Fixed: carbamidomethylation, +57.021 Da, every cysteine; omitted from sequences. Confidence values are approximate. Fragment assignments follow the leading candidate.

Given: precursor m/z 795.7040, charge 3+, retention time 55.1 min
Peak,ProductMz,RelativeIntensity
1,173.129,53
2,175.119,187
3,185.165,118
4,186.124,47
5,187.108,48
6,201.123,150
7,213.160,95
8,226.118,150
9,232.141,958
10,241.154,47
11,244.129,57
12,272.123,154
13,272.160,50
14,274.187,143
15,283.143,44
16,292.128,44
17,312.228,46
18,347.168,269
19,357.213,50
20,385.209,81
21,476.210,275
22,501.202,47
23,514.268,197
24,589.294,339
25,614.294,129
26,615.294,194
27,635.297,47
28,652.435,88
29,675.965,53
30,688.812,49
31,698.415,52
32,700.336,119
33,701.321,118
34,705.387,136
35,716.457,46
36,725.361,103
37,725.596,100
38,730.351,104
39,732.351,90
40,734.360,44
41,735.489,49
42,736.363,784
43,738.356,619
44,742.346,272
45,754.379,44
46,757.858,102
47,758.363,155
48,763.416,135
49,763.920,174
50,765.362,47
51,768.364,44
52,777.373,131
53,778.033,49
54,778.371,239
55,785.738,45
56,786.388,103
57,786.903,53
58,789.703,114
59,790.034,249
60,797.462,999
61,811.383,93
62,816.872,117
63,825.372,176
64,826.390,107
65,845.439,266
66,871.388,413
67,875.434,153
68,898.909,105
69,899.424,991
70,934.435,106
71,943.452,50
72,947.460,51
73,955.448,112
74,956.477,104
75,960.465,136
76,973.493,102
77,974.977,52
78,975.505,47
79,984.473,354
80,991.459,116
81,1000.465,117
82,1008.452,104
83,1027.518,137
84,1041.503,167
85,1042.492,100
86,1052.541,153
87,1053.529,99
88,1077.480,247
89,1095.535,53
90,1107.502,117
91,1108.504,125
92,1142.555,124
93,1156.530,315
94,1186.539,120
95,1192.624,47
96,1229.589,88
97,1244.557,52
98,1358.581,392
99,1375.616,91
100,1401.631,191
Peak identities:
175.119  y1
232.141  y2
347.168  y3
476.210  y4
589.294  y5
736.363  y6
899.424  y7
1027.518  y8
514.268  y8++
1142.555  y9
1229.589  y10
615.294  y10++
1401.631  y12
701.321  y12++
757.858  y13++
1000.465  y17++
738.356  y19+++
501.202  b5
614.294  b6
742.346  b7
871.388  b8
984.473  b9
1041.503  b10
1156.530  b11
1358.581  b13
825.372  b15++
898.909  b16++
955.448  b17++
1077.480  b19++
934.435  y16-NH3++
991.459  y17-H2O++
816.872  b15-NH3++
956.477  a9
789.703  precursor-H2O+++
790.034  precursor-NH3+++
244.129  internal-DK
758.363  y13++ isotope
Matches:
1. GDGRDLQELGDSDKYFIEDGR, 99%
Mods: none
Molecular formula: C100H153N29O39
Precursor mass error: +0.9 ppm
Matched intensity: 59%
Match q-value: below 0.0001
Neutral mass: 2384.090 Da
Residues the ladder does not order: G1-D2, G3-R4

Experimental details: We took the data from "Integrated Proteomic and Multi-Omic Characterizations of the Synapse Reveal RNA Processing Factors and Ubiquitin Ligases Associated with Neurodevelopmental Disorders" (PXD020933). The study covers Homo sapiens and Mus musculus. Conditions of this sample: strain: hiPSC-derived induced neurons; material: induced neurons; time: 3 weeks; extract: postsynaptic density fraction. Proteins were cut into peptides with trypsin. Instrument and fragmentation method: Q Exactive, HCD.